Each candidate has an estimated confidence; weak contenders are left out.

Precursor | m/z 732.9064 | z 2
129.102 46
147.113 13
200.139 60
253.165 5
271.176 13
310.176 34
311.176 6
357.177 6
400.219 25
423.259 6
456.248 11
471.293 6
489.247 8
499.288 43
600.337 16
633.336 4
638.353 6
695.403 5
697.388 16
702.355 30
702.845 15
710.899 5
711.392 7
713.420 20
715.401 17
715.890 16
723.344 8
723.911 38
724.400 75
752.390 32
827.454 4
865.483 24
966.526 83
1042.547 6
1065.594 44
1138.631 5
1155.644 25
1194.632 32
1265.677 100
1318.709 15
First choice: AKAEVTLNNTIYK - 0.99
PTMs: none
Calculated mass: 1463.7984 Da
Identified fragments: y(1)-H2O at 129.10, y(1) at 147.11, b(2) at 200.14, b(3)-H2O at 253.17, b(3) at 271.18, y(2) at 310.18, b(4) at 400.22, y(3) at 423.26, a(5) at 471.29, b(5) at 499.29, b(6) at 600.34, y(11)++ at 633.34, y(5) at 638.35, b(7)-H2O at 695.40, y(12)++ at 697.39, b(7) at 713.42, precursor-H2O++ at 723.91, precursor-NH3++ at 724.40, y(6) at 752.39, b(8) at 827.45, y(7) at 865.48, y(8) at 966.53, b(10) at 1042.55, y(9) at 1065.59, b(11) at 1155.64, y(10) at 1194.63, y(11) at 1265.68, b(12) at 1318.71

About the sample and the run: Conditions of this sample: run type: standard. Fragmented by HCD. Source: synthetic peptides.